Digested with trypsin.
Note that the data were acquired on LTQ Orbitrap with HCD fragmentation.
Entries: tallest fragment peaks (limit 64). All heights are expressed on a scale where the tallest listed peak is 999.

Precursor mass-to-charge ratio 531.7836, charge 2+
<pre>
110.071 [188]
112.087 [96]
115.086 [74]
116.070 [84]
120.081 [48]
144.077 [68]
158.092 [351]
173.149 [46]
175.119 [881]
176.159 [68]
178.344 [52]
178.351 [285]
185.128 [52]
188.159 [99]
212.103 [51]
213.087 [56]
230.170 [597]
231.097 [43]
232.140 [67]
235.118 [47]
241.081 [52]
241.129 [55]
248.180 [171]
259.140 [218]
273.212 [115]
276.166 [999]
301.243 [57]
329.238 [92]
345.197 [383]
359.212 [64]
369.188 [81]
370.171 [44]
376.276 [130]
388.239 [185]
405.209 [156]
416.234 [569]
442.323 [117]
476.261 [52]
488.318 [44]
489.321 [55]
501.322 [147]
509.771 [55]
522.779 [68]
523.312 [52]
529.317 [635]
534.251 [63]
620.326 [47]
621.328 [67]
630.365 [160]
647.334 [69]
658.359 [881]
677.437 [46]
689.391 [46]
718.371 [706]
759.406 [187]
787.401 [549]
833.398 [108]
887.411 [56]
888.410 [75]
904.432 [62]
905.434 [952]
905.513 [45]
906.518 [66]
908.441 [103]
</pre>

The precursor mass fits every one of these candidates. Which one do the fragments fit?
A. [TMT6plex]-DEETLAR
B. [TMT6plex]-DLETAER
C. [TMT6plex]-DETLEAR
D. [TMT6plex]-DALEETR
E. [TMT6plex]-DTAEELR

It's D: [TMT6plex]-DALEETR. Matched b and y ions: 3 for A, 4 for B, 3 for C, 11 for D and 3 for E.

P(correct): 99%
Assignments: y1 = 175.119, y2 = 276.166, y3 = 405.209, y4 = 534.251, y5 = 647.334, y6 = 718.371, b1 = 345.197, b2 = 416.234, b3 = 529.317, b4 = 658.359, b5 = 787.401, y1-NH3 = 158.092, y2-NH3 = 259.140, a2 = 388.239, a3 = 501.322, a4 = 630.365, a5 = 759.406, precursor-H2O²⁺ = 522.779, int(AL) = 185.128, int(ET-H2O) = 213.087, int(ET) = 231.097, immonium R-NH3 = 112.087, cleaved tag = 230.170